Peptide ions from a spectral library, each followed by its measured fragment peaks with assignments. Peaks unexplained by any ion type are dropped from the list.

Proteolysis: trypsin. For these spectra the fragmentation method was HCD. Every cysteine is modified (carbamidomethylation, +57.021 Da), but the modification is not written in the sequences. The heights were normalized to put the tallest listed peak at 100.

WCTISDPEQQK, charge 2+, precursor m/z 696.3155
147.1120: 14 "y_1+"
448.1814: 45 "b_3+"
515.2625: 17 "y_4-NH3+"
543.2460: 20 "b_4-H2O+"
744.3340: 27 "y_6+"
831.3611: 100 "y_7+"
944.4492: 57 "y_8+"
1045.5049: 25 "y_9+"
Chance of being right: 0.99

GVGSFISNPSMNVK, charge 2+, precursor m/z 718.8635
157.0968: 29 "b_2+"
214.1186: 17 "b_3+"
274.1207: 26 "internal GSF-H2O"
292.1295: 17 "internal GSF"
301.1514: 17 "b_4+"
360.2259: 27 "y_3+"
543.2906: 15 "b_6-H2O+"
675.3498: 100 "y_6+"
789.3935: 30 "y_7+"
876.4238: 90 "y_8+"
989.5039: 37 "y_9+"
1136.5609: 15 "y_10+"
1280.6454: 18 "y_12+"
Chance of being right: 0.99